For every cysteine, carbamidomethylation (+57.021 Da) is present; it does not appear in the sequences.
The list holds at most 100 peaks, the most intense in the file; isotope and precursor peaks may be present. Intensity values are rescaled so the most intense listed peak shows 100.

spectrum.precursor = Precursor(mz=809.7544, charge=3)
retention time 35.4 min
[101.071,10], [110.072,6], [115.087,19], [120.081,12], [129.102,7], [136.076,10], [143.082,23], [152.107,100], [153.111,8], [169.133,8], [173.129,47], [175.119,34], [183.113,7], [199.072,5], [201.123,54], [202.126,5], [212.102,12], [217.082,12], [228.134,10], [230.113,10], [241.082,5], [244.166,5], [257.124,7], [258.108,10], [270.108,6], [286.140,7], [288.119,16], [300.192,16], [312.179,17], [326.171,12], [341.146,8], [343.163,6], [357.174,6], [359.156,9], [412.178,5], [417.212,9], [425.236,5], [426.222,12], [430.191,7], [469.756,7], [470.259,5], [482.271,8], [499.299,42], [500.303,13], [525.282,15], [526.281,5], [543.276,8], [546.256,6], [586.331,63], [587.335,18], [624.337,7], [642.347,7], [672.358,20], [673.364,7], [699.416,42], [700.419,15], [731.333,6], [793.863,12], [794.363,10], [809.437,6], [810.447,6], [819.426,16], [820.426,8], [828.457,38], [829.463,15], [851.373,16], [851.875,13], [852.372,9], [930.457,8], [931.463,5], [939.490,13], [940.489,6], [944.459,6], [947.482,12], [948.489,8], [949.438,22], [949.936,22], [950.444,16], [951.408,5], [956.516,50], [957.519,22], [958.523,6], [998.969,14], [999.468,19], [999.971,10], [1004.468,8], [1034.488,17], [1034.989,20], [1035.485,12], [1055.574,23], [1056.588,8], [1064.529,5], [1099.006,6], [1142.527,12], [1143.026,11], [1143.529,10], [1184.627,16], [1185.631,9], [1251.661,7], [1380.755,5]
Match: TVVADGVGQGYK(cr)EVQEISPNLR (0.99)
Modifications: crotonylation on K12
Chemical formula: C106H171N29O36
Calculated monoisotopic mass: 2426.2442 Da
Mass error: -1.1 ppm
Explained intensity: 48%
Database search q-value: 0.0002
Protein: UPF0325 protein YaeH (yaeH, P62769)
Position in protein: 56-77
Taxon: Escherichia coli
Observed mass: 2426.241 Da
Order taken from the database: T1-V2, A4-G6, G8-Y11, E13-V14, P19-L21
Fragment assignments: y5 586.33, b2 201.12, y8 956.52, a2 173.13, y6 699.42, y4 499.30, y7 828.46, y1 175.12, y8 isotope 957.52, y5 isotope 587.34, y10 1184.63, b3 300.19, y6 isotope 700.42, y7 isotope 829.46, y8-17 939.49, y4 isotope 500.30, int. K(cr)E 326.17, int. PN 212.10, immonium Y 136.08, immonium Q 101.07, int. QE-28 230.11, int. VQ 228.13, int. QE 258.11, int. GYK(cr) 417.21, y10 isotope 1185.63, b6 543.28, y4-17 482.27, b7 642.35, b7-18 624.34, y8-18(2+) 469.76, int. VAD 286.14, b2-18 183.11, int. VADG 343.16, y8 2nd isotope 958.52, int. GYK(cr)E 546.26, int. EVQ 357.17, y8-17 isotope 940.49, b2 isotope 202.13, y11 1380.76, int. VQEI 470.26, y19(2+) 1064.53

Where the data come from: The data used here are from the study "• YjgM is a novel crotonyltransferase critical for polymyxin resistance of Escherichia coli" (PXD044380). Species: Escherichia coli. Sample details: material: whole-cell protein; genotype: wild type; extract: crotonyl-lysine peptide enrichment. The proteins underwent trypsin digestion. Mass spectrometer: Q Exactive. Fragmentation method: HCD.